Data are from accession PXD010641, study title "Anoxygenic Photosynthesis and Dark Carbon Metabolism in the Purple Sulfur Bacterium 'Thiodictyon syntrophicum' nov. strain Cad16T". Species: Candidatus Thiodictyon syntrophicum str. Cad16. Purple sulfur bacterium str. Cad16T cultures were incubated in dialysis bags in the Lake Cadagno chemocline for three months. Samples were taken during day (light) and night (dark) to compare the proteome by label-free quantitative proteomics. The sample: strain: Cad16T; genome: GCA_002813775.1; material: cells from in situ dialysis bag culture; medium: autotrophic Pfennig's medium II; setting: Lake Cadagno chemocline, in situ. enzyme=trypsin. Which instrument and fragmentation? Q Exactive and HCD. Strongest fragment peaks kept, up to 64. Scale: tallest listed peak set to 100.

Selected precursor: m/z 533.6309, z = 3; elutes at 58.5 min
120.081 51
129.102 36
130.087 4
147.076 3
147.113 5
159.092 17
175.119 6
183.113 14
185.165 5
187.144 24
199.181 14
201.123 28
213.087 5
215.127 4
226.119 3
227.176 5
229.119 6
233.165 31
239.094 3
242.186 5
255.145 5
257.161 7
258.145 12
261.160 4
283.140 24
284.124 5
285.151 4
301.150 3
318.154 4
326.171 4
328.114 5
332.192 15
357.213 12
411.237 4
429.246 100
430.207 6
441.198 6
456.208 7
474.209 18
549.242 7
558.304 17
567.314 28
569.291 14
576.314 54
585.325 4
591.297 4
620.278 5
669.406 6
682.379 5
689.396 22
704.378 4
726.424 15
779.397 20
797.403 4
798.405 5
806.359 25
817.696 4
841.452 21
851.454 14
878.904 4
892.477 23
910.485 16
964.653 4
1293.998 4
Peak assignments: 429.246 y4+; 576.314 y5+; 120.081 Imm-F; 129.102 y1-H2O+; 233.165 int IF-CO; 567.314 b5-H2O+; 201.123 a2+; 283.140 int PGQ; 892.477 b8-H2O+; 689.396 y6+; 779.397 b7-H2O+; 910.485 b8+; 332.192 y3+; 726.424 y13-H2O++; 199.181 int LI-CO; 258.145 y2-NH3+; 357.213 int IKD; 456.208 int KDPD; 257.161 y2-H2O+; 441.198 int DPDL; 430.207 int FPGQ; 229.119 b2+; 213.087 int DP; 328.114 int DPD; 242.186 int IK; 147.113 y1+; 682.379 b6+; 227.176 int LI; 797.403 b7+; 411.237 y4-H2O+; 261.160 int IF; 215.127 y4++; 326.171 int PDL; 585.325 b5+; 130.087 y1-NH3+
ID: EVIKDPDLIFPGQK
Assignment confidence: confident
Modified residues: none | Chemical formula: C74H119N17O22 | Calculated mass: 1597.8716 Da | Error: -0.4 ppm | Backbone bonds with an ion: 9 of 13 | Protein: Potassium binding protein Kbp (THSYN_22290, A0A2K8UCZ6) | Protein positions: 124-137 | Species: Candidatus Thiodictyon | Observed mass: 1597.871 Da | Stretches of unproven order: E1-V2, I3-D5, G12-Q13